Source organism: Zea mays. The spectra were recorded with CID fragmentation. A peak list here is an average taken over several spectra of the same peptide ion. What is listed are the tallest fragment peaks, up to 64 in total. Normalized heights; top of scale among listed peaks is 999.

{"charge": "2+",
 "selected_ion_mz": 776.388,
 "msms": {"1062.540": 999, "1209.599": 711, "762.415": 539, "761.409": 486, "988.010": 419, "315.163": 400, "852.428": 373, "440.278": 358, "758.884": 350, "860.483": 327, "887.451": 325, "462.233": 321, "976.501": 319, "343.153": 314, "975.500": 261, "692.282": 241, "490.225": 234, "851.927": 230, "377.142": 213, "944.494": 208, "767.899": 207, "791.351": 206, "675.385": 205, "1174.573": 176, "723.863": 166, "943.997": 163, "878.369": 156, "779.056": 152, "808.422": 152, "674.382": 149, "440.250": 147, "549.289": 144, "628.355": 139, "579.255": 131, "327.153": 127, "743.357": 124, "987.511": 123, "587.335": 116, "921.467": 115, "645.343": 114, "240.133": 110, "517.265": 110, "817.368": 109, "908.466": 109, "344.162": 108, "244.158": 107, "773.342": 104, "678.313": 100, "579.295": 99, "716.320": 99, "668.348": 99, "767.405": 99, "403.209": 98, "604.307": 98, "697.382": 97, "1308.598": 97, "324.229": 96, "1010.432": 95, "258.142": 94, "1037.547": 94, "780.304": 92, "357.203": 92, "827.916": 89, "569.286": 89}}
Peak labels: 244.16 y(2)+; 440.28 y(4)+; 587.34 y(5)+; 674.38 y(6)+; 761.41 y(7)+; 860.48 y(8)+; 975.50 y(9)+; 1062.54 y(10)+; 1209.60 y(11)+; 343.15 b(4)+; 490.23 b(5)+; 692.28 b(7)+; 791.35 b(8)+; 878.37 b(9)+; 1308.60 b(13)+; 773.34 b(8)-H2O+; 315.16 a(4)+; 462.23 a(5)+; 344.16 b(4)+ iso1; 976.50 y(9)+ iso1
Leading candidate: GGDIFSDVSSFPVPK
Posterior probability: 0.99
Modifications: none | Monoisotopic mass: 1550.7617 Da | Matched intensity: 46% | Backbone bonds with an ion: 9 of 14 | Order not fixed by the main ion series: G1-I4, P12-V13, P14-K15